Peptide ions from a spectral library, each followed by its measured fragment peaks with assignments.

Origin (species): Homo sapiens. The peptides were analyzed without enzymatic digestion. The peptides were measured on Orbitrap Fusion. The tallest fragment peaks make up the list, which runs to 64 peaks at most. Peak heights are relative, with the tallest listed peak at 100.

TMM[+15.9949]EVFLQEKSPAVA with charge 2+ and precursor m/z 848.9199
120.08,1 Imm-F | 129.10,2 | 157.10,2
169.10,2 | 173.48,4 | 189.12,1 y2
205.10,1 a2 | 233.10,1 b2 | 233.16,1
242.15,1 y3-H2O | 259.07,1 | 268.17,1 internal PAV
277.09,3 | 312.15,1 | 357.21,2 y4
376.15,2 internal M[+15.9949]EV | 380.13,1 b3 | 432.20,1
509.17,2 b4 | 572.34,1 y6 | 608.25,2 b5
699.34,2 | 733.38,2 | 746.36,2
795.89,2 b14-NH3^2 | 804.90,7 | 831.41,6
845.07,1 | 942.52,1 y9 | 1000.54,2
1089.59,3 y10 | 1340.63,3 b11 | 1491.96,1
1508.73,4 b13 | 1607.78,24 b14 | 1696.83,100 precursor
Estimated confidence: 0.95